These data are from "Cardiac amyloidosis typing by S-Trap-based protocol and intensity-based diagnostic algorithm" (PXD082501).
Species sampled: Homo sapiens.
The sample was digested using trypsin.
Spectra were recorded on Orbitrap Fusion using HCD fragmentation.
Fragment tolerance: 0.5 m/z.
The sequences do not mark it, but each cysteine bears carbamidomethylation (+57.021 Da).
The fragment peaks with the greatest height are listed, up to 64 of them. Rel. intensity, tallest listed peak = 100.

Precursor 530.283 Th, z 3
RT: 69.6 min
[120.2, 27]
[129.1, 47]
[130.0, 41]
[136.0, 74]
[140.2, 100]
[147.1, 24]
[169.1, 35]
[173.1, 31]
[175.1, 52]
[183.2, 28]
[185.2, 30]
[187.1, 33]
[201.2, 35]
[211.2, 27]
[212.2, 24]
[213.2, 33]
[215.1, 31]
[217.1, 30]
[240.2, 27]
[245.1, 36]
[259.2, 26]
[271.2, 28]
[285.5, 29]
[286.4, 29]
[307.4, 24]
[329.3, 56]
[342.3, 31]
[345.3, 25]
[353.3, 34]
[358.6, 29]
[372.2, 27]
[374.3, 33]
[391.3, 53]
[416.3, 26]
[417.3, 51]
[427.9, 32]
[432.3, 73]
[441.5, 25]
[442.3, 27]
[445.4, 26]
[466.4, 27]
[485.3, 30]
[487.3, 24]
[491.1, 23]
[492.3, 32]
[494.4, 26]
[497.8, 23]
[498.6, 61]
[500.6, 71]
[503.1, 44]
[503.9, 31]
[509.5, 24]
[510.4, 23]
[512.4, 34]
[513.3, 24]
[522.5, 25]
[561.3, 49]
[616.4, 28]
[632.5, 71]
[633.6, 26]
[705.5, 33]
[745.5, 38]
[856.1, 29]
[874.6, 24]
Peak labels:
175.1: y1 +R
345.3: y3 +GI
432.3: y4 +S
561.3: y5 +E
632.5: y6 +A
745.5: y7 +L
874.6: y8 +E
487.3: y9++ +V
245.1: b2 +LM
374.3: b3 +E
503.1: b4 +E
616.4: b5 +I
271.2: y2-NH3
485.3: b4-H2O
217.1: a2
633.6: y6 isotope
Likeliest peptide: LMEEIVELAESGIR - confident, 99%
PTMs: none
Share of listed intensity explained: 27%
Species: Homo sapiens